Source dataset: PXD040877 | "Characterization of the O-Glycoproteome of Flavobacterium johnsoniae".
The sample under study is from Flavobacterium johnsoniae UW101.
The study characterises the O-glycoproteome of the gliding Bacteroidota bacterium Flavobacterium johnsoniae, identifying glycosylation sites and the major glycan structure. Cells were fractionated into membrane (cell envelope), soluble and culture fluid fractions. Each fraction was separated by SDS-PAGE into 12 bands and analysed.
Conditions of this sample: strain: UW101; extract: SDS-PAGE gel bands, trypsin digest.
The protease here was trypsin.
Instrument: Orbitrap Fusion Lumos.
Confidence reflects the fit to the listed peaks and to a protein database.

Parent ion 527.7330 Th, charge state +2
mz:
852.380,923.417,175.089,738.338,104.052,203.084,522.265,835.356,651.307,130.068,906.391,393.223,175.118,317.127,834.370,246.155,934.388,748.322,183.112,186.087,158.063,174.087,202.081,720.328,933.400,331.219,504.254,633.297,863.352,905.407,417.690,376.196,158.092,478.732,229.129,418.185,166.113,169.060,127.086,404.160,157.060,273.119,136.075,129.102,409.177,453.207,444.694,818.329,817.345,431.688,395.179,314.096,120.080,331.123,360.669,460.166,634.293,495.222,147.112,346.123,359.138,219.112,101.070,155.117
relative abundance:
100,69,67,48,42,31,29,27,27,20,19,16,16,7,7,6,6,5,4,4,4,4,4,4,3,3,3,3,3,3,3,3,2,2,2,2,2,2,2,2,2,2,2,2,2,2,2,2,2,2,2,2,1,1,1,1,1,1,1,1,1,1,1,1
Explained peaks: 175.118 y1 | 246.155 y2 | 393.223 y3 | 522.265 y4 | 651.307 y5 | 738.338 y6 | 852.380 y7 | 923.417 y8 | 203.084 b2 | 317.127 b3 | 404.160 b4 | 158.092 y1-NH3 | 229.129 y2-NH3 | 376.196 y3-NH3 | 504.254 y4-H2O | 633.297 y5-H2O | 720.328 y6-H2O | 360.669 y6-H2O++ | 834.370 y7-H2O | 835.356 y7-NH3 | 417.690 y7-H2O++ | 418.185 y7-NH3++ | 905.407 y8-H2O | 906.391 y8-NH3 | 453.207 y8-H2O++ | 175.089 a2 | 174.087 internal NS-CO | 186.087 internal AN | 202.081 internal NS | 219.112 internal FA | 273.119 internal ANS | 331.123 internal NSE | 346.123 internal SEE | 460.166 internal NSEE | 104.052 M immonium | 120.080 F immonium
Leading candidate: MANSEEFAR (0.99)
Formula: C43H67N13O16S
Calculated mass: 1053.4549 Da
Matched intensity: 87%
Bonds covered: 8 of 8
From protein: SusC-like TonB-dependent receptor (Fjoh_3525, A5FE36)
Neutral mass: 1053.451 Da